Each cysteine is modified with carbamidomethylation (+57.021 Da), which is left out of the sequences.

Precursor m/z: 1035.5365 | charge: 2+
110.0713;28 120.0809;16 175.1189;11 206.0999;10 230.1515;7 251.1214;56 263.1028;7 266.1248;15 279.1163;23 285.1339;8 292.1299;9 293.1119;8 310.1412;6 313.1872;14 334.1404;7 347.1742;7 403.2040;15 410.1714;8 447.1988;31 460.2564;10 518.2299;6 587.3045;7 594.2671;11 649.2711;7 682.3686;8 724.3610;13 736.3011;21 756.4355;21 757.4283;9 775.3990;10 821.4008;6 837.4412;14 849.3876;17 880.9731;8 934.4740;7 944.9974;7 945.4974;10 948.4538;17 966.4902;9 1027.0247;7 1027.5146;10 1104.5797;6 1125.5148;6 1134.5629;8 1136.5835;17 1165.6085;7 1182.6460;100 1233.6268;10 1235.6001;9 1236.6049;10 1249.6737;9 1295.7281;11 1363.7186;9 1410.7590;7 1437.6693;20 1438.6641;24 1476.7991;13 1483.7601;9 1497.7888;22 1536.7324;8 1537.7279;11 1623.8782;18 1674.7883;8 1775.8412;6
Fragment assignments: 310.14 -> y2 +QY, 447.20 -> y3 +H, 594.27 -> y4 +F, 821.40 -> y6 +NI, 934.47 -> y7 +I, 1104.58 -> y9 +GI, 1233.63 -> y10 +E, 1483.76 -> y12 +HL, 230.15 -> b2 +TK, 587.30 -> b5 +LED, 724.36 -> b6 +H, 837.44 -> b7 +L, 966.49 -> b8 +E, 1136.58 -> b10 +GI, 1249.67 -> b11 +I, 1363.72 -> b12 +N, 682.37 -> b12^2, 1476.80 -> b13 +I, 1623.88 -> b14 +F, 880.97 -> b15^2 +H, 945.00 -> b16^2 +Q, 292.13 -> y2-H2O, 293.11 -> y2-NH3, 1027.02 -> precursor-NH3^2, 110.07 -> imm(H), 120.08 -> imm(F), 945.50 -> b16^2 M+1
Suggested sequence: TKLEDHLEGIINIFHQY [0.99]
PTMs: none
Chemical formula: C95H144N24O28
Theoretical neutral mass: 2069.0582 Da
Species: Bos taurus
Neutral mass: 2069.058 Da

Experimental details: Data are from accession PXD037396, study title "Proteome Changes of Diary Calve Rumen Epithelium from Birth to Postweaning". Origin (species): Bos taurus. Experimental condition: strain: Holstein; material: rumen epithelium. Protein digestion was performed with trypsin. Measured on Q Exactive HF (HCD).